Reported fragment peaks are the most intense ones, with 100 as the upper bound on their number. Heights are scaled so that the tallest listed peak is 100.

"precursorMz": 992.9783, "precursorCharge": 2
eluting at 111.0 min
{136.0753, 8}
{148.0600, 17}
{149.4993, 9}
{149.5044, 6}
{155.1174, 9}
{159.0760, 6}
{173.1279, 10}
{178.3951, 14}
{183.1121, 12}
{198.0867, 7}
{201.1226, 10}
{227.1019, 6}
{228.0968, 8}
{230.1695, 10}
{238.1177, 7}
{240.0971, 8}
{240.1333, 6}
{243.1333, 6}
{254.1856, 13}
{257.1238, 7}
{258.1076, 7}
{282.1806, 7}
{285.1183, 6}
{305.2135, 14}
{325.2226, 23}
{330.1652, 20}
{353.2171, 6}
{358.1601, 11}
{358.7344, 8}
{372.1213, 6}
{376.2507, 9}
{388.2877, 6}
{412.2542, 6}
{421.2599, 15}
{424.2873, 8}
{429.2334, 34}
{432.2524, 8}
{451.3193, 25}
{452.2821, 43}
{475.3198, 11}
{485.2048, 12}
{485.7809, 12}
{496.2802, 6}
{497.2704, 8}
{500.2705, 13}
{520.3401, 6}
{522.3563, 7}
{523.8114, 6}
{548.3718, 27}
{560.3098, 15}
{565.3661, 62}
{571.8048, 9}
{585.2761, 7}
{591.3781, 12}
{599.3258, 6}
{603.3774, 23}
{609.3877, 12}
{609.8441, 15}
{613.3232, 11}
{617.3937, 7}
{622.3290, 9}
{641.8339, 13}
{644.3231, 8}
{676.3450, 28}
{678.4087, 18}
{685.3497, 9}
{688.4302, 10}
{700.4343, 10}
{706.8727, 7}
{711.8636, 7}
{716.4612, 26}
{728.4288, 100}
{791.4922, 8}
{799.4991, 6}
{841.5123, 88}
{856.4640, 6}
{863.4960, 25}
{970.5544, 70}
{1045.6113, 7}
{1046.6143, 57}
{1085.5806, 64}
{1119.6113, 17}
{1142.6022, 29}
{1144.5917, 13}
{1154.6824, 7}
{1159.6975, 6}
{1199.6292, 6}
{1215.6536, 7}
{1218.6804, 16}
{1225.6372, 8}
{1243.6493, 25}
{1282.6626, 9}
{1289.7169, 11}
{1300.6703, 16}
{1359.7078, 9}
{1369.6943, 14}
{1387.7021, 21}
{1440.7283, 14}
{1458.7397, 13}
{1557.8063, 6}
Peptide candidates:
1. (tmtpro)-FIYLEDGTGSAVS(ph)LE (99%)
Molecular formula: C80[13C]7H135N16[15N]2O32P
Intensity explained: 49%
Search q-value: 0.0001
From protein: Tumor necrosis factor receptor superfamily member 10A (TNFRSF10A, O00220)
Position in protein: 454-468
Protein's organism: Homo sapiens
Precursor neutral mass: 1983.942 Da
Fragment annotation: 728.4288 b_3, 841.5123 b_4, 970.5544 b_5, 1085.5806 b_6, 565.3661 b_2, 452.2821 b_1, 429.2334 y_4-98, 1142.6022 b_7, 1243.6493 b_8, 1387.7021 b_10, 330.1652 y_3-98, 148.0600 y_1, 1300.6703 b_9, 1369.6943 b_10-18, 1440.7283 b_11-18, 305.2135 cleaved tag, 1458.7397 b_11, 500.2705 y_5-98, 358.1601 int. LED, 700.4343 a_3, 1282.6626 b_9-18, 1359.7078 a_10, 644.3231 y_7-98, 424.2873 a_1, 1225.6372 b_8-18, 136.0753 immonium Y, 1215.6536 a_8, 243.1333 y_2-18, 159.0760 int. GT, 1557.8063 b_12

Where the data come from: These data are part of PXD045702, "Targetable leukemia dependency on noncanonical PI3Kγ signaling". Species: Homo sapiens. Conditions of this sample: extract: phosphopeptide enrichment (Fe-NTA). The digesting enzyme was trypsin. The mass spectrometer used was Orbitrap Fusion Lumos, with HCD as the fragmentation method.